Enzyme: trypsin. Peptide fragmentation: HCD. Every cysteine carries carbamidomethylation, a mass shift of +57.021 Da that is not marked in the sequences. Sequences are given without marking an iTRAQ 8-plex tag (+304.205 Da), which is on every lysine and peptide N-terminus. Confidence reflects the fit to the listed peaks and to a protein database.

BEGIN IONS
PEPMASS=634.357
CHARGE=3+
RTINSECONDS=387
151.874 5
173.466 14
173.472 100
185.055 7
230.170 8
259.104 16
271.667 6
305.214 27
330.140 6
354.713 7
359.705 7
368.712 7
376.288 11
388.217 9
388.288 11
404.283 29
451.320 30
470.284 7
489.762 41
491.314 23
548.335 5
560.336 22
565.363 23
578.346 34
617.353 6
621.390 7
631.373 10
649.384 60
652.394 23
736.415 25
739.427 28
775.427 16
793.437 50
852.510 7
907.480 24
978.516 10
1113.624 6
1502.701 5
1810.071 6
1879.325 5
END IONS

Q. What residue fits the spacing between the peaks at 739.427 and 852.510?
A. The step is 113.083; leucine or isoleucine (L/I) has residue mass 113.084 and matches it.

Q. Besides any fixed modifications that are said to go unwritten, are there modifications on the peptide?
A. No, there is none to report.

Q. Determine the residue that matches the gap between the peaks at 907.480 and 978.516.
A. The interval measures 71.036 and matches alanine (A), residue mass 71.037.

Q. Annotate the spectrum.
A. [(649.384, "b4"), (793.437, "b6"), (578.346, "b3"), (451.320, "y1"), (404.283, "b1"), (739.427, "y4"), (305.214, "cleaved tag"), (736.415, "b5"), (907.480, "b7"), (565.363, "y2"), (491.314, "b2"), (652.394, "y3"), (560.336, "b3-H2O"), (775.427, "b6-H2O"), (259.104, "int SGN"), (376.288, "a1"), (978.516, "b8"), (631.373, "b4-H2O"), (621.390, "a4"), (852.510, "y5"), (330.140, "int ASGN"), (548.335, "y2-NH3")]

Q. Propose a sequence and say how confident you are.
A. VSSASGNAALSSNK, 0.99